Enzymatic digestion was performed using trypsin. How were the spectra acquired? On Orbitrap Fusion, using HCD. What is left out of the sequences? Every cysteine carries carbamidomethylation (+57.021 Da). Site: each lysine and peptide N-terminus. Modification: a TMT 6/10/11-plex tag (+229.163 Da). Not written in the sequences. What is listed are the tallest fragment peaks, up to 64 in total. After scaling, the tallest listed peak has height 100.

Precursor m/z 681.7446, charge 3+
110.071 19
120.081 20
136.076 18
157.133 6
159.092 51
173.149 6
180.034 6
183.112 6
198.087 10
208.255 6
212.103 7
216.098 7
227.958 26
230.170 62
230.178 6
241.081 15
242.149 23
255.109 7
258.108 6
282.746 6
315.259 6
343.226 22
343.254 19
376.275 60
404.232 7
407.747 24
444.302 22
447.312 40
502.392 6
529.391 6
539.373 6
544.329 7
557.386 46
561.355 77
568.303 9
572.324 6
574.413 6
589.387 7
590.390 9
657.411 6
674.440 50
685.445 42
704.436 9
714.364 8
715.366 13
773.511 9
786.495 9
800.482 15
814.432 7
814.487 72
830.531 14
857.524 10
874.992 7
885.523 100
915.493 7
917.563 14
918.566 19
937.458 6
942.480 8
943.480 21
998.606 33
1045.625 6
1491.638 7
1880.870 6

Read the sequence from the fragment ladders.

Taking the precursor at m/z 681.7446 with its charge of 3+, we get a neutral mass of 2042.212 Da.

From a start of water plus a proton (19.018), the y ions read from the C-terminal end:
y1 376.275: +357.257 = K(+229.16)
y2 447.312: +71.037 = A
y3 561.355: +114.043 = N
y4 674.440: +113.085 = L/I
y5 773.511: +99.071 = V
y6 830.531: +57.020 = G
y7 917.563: +87.032 = S
y8 1045.625: +128.062 = Q
Step from the final y ion to the whole peptide (MH+): 997.59 = unidentified residues

b series (read from the N-terminus; start 1.007, a proton):
b1 343.254: +342.247 = L/I with the terminal +229.16
b2 444.302: +101.048 = T
b3 557.386: +113.084 = L/I
b4 685.445: +128.059 = Q
b5 814.487: +129.042 = E
b6 885.523: +71.036 = A
b7 998.606: +113.083 = L/I

Sequence matched: ITLQEALQSGVLNAK (theoretical mass 2042.214 Da). Caveat: nothing in these steps tells L from I.

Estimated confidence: near certain
Assignments:
- y(1), 376.28
- y(2), 447.31
- y(3), 561.36
- y(4), 674.44
- y(5), 773.51
- y(6), 830.53
- y(7), 917.56
- y(8), 1045.63
- b(1), 343.25
- b(2), 444.30
- b(3), 557.39
- b(4), 685.45
- b(5), 814.49
- b(6), 885.52
- b(7), 998.61
- y(3)-NH3, 544.33
- y(4)-NH3, 657.41
- b(3)-H2O, 539.37
- a(1), 315.26
- a(3), 529.39
- a(5), 786.50
- a(6), 857.52
- internal QS-H2O, 198.09
- internal QS, 216.10
- internal LQ, 242.15
- internal QE, 258.11
- intact tag, 230.17